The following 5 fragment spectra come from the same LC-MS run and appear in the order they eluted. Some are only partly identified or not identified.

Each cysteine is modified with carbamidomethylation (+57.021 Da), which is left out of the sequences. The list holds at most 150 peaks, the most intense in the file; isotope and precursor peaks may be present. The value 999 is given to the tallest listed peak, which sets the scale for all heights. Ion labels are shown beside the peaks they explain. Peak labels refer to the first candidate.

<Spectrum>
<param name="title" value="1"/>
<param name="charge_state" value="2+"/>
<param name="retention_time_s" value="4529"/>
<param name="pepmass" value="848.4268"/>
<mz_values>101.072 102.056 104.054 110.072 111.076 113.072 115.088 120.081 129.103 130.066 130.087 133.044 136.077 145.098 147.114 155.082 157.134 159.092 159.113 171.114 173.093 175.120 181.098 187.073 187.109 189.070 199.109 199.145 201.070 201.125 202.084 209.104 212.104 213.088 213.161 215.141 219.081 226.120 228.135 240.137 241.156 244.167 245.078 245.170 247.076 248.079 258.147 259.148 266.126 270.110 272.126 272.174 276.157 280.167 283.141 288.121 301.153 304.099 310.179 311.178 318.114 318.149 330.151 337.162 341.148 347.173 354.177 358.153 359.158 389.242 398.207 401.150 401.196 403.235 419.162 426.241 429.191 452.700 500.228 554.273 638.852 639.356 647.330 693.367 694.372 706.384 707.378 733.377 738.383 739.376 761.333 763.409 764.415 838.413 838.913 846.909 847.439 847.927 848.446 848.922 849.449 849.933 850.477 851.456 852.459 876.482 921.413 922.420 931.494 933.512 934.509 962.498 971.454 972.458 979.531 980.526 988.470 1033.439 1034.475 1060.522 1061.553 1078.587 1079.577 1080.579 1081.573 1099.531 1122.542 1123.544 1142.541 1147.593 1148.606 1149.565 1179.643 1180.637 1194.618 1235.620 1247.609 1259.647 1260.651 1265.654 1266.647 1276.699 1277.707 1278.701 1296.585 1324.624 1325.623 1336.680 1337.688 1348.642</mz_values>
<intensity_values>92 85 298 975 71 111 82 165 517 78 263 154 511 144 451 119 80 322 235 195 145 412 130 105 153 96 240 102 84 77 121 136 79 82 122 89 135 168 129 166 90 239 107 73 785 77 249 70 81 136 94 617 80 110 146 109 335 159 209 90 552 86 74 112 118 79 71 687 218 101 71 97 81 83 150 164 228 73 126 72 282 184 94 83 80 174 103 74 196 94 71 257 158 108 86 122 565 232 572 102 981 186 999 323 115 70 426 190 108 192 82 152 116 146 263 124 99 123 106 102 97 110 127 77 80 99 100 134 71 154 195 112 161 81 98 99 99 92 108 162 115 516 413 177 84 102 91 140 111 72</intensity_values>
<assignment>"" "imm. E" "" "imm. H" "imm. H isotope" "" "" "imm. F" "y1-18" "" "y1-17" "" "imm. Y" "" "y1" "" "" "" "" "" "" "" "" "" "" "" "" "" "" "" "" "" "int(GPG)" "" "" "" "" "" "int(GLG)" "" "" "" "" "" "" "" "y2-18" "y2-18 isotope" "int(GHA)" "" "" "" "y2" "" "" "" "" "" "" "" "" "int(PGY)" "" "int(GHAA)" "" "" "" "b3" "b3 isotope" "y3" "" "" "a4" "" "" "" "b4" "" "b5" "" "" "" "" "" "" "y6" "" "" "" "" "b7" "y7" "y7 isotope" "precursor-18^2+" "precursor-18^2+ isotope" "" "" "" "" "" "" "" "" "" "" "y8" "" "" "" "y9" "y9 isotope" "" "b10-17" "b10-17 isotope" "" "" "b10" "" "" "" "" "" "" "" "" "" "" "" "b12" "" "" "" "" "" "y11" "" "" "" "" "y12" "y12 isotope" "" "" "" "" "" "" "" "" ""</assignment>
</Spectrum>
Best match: YGHAANFGLGPGYLEK isolated at M+2 [strong]
Mods: none | Chemical formula: C79H112N20O22 | Intensity explained: 27% | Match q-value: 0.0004 | Neutral mass: 1694.839 Da (M+2 peak)
Probable co-eluting peptide: MDATPTVQLNNTVYK [z=2] - b2 247.08, y2 310.18, b3 318.11, b4 419.16, y6 738.38, y8 979.53, y10 1179.64, y11 1276.70

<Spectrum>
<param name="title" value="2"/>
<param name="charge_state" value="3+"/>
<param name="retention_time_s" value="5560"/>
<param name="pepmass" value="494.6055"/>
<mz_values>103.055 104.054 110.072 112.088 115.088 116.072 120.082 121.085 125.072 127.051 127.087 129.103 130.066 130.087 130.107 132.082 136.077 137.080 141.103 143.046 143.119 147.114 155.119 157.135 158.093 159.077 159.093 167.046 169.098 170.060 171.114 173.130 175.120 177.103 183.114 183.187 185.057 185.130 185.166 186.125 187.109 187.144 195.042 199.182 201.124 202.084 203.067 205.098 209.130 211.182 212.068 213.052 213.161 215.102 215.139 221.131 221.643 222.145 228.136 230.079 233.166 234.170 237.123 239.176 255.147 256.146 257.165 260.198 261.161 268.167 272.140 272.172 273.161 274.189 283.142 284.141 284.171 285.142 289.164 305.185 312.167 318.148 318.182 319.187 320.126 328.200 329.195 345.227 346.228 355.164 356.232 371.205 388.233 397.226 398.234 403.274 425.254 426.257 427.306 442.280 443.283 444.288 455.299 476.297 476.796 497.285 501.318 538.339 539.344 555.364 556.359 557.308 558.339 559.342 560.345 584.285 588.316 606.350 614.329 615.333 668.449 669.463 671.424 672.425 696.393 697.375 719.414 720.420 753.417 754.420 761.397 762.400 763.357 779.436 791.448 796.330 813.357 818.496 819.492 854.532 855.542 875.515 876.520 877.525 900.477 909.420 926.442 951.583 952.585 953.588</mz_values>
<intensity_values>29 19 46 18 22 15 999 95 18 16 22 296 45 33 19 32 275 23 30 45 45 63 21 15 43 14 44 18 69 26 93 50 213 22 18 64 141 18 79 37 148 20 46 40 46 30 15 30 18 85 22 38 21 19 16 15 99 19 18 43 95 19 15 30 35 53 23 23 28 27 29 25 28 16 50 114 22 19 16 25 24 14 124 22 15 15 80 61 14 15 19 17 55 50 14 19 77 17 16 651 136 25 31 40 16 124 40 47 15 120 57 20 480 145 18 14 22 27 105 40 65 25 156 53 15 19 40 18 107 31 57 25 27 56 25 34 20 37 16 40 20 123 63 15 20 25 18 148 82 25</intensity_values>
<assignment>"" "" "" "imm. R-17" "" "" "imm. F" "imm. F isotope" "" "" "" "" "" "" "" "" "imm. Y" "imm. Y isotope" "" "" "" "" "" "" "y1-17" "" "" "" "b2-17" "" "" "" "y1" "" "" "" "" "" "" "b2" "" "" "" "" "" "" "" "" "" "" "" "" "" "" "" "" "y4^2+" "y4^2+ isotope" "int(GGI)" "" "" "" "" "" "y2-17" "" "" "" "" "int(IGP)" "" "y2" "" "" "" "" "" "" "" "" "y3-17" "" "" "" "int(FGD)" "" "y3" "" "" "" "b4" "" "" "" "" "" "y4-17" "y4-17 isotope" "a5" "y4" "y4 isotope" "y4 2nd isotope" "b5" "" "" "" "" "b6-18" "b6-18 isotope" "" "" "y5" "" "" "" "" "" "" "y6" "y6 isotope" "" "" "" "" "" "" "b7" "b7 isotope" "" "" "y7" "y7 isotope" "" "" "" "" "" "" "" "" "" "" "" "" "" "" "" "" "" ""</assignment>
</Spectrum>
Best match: KGGIVTYFGDIGPR isolated at M+2 [very strong]
Mods: none | Chemical formula: C68H106N18O19 | Intensity explained: 39% | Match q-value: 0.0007 | Neutral mass: 1480.795 Da (M+2 peak)

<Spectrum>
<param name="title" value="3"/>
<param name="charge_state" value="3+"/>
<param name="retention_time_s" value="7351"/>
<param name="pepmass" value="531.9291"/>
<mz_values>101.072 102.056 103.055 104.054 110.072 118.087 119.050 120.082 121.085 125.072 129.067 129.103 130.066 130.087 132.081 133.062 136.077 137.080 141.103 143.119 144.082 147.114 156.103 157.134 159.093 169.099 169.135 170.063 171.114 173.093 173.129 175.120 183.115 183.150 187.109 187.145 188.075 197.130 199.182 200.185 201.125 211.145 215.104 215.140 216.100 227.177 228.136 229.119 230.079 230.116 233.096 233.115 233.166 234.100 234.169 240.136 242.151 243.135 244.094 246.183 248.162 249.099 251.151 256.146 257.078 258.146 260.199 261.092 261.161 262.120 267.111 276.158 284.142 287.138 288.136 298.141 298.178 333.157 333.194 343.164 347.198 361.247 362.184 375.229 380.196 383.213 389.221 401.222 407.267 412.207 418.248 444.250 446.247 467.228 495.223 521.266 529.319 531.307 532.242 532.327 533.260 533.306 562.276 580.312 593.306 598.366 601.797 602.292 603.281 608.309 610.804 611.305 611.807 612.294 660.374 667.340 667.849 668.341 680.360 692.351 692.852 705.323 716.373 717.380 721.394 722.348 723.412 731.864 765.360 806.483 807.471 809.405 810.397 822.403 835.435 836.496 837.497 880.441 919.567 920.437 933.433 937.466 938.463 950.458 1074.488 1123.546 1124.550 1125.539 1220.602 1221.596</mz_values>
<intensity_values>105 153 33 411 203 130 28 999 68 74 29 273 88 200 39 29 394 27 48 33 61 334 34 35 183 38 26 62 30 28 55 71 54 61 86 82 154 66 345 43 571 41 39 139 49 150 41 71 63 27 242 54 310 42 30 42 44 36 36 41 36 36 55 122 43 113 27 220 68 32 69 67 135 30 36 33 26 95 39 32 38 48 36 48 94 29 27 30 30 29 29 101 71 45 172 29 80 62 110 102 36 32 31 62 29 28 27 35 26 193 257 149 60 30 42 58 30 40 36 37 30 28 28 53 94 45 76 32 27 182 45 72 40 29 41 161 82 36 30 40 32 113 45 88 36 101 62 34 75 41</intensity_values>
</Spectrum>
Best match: no reliable match
Neutral mass: 1592.765 Da

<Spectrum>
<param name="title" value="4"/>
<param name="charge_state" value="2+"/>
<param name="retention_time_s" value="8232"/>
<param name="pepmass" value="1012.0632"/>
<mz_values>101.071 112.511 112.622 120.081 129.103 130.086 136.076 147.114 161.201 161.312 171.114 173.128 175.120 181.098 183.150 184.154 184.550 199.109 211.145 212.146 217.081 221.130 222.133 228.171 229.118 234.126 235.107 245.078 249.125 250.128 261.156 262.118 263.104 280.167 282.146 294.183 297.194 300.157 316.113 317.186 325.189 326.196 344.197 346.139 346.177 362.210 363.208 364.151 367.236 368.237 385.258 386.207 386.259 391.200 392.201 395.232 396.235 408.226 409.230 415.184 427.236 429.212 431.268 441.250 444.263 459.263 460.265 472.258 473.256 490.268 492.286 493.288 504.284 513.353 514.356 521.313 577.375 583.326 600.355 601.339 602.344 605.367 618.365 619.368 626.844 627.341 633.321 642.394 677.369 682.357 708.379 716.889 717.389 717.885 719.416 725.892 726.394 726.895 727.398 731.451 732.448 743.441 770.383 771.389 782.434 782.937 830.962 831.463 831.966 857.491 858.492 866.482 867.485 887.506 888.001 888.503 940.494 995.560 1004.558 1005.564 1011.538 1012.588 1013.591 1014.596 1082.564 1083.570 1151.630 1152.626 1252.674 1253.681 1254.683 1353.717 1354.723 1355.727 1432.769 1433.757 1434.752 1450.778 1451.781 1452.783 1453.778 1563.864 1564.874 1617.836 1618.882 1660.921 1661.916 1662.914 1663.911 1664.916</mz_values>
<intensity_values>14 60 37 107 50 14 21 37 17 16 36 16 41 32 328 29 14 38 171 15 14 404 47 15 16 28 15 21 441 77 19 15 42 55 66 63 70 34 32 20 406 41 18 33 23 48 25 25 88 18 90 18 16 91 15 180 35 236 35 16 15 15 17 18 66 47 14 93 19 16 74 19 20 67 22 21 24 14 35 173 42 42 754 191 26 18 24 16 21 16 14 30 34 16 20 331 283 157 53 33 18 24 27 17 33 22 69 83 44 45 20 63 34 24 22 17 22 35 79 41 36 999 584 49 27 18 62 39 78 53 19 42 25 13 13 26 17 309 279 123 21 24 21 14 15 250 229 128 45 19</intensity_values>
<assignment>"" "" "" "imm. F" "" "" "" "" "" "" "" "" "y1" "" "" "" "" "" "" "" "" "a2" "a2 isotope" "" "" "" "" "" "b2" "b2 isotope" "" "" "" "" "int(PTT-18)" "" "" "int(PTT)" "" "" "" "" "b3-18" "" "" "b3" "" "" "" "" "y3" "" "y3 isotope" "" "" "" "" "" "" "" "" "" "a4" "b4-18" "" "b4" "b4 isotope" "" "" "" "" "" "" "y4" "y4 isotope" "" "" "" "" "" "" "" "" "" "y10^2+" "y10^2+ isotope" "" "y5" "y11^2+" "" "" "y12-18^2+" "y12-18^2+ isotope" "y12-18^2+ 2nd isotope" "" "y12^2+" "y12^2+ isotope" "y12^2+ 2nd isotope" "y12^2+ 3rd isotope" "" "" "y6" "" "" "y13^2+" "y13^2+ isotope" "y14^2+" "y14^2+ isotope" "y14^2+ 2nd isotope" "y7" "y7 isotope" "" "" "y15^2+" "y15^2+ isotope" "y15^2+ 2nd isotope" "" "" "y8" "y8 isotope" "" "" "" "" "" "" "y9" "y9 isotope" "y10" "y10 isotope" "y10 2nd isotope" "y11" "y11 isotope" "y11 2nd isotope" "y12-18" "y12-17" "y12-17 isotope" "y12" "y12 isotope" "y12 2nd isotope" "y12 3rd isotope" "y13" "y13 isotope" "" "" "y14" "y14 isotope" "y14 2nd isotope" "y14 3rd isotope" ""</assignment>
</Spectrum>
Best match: TFIPLPTTFFNTEKPIR isolated at M+1 [very strong]
Mods: none | Chemical formula: C97H148N22O25 | Intensity explained: 43% | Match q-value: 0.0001 | Neutral mass: 2022.112 Da (M+1 peak)

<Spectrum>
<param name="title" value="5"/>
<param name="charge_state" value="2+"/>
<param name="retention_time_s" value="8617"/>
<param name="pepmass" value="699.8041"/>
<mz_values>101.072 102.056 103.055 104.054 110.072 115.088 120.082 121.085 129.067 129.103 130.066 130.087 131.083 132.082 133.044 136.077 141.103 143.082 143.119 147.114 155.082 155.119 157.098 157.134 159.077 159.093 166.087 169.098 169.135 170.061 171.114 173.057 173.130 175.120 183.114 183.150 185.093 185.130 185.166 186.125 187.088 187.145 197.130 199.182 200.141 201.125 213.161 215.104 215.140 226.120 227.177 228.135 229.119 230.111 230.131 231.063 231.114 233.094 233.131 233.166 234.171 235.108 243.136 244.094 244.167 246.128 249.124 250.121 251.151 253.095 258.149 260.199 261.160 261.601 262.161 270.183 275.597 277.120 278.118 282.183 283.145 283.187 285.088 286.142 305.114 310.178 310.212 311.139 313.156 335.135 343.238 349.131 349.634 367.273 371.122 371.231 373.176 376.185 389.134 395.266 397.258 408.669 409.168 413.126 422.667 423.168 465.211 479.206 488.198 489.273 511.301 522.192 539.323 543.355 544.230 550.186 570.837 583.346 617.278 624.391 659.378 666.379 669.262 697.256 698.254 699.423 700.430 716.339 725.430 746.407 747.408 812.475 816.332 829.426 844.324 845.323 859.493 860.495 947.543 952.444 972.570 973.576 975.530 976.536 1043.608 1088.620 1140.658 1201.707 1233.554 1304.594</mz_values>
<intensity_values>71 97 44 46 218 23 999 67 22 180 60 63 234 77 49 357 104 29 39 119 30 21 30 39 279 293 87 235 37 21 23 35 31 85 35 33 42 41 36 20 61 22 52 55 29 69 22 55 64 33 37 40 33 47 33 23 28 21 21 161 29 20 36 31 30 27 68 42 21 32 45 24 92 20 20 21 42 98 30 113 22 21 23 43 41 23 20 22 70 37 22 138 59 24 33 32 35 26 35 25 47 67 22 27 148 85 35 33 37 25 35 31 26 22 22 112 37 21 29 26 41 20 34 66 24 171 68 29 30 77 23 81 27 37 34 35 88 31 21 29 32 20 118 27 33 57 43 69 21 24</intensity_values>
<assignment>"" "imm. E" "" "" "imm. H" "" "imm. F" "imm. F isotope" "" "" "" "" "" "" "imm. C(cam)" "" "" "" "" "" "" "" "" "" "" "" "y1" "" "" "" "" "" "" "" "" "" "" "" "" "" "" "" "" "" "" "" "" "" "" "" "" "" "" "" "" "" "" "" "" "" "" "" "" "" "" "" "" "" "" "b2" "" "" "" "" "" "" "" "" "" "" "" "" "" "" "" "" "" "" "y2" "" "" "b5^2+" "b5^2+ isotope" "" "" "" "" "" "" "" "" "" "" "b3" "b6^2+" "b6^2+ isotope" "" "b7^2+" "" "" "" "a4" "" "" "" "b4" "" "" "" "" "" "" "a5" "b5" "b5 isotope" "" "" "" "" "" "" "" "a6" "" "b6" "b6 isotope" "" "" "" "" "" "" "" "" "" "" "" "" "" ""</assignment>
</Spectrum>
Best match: HDCHFFIEFF [strong]
Mods: only the fixed ones | Chemical formula: C68H83N15O16S | Intensity explained: 27% | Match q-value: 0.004 | Neutral mass: 1397.594 Da

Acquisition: Taxon: Candida albicans. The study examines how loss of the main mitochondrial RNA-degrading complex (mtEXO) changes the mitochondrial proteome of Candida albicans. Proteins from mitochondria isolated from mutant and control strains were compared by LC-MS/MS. Sample conditions: material: isolated mitochondria; extract: FASP trypsin digest. The protease here was trypsin. Tandem mass spectra were obtained on LTQ Orbitrap Elite by means of HCD fragmentation.